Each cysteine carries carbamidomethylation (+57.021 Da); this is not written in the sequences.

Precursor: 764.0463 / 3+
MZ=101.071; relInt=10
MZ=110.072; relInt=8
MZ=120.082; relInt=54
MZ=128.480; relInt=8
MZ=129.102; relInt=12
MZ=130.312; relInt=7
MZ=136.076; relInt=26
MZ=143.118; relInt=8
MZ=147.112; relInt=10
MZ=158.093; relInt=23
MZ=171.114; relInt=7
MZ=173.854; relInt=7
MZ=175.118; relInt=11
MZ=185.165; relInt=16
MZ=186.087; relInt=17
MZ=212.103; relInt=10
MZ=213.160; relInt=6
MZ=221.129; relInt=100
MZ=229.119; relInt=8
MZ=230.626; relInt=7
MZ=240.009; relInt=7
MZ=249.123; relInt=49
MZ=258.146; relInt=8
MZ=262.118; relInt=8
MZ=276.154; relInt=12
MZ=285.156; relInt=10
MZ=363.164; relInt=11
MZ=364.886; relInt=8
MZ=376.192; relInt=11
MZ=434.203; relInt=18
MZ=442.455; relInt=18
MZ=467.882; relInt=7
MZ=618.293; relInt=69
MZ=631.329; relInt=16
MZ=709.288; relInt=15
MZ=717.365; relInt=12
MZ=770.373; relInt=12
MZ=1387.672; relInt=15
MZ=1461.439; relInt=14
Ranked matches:
#1 TFNAVEAGIGESLHFVPNMEK [high]
Modifications: none
Formula: C102H156N26O32S
Precursor error: +3.1 ppm
Matched intensity: 71%
Bond coverage: 8 of 20
Stretches of unproven order: T1-F2, V5-I9, G10-F15, P17-M19
Marked peaks:
- imm(H), 110.072
- imm(F), 120.082
- y_1-H2O, 129.102
- AV-CO internal, 143.118
- y_1, 147.112
- NA-CO internal, 158.093
- AV internal, 171.114
- NA internal, 186.087
- PN internal, 212.103
- a_2, 221.129
- VE internal, 229.119
- b_2, 249.123
- y_2-H2O, 258.146
- FN internal, 262.118
- y_2, 276.154
- NAV internal, 285.156
- b_3, 363.164
- b_4, 434.203
- y_5, 618.293
- y_6, 717.365
- y_14-H2O++, 770.373
- y_12, 1387.672

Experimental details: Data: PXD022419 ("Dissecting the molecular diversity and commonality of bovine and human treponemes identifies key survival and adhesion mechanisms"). Proteins were subjected to digestion with trypsin. Spectra from Q Exactive.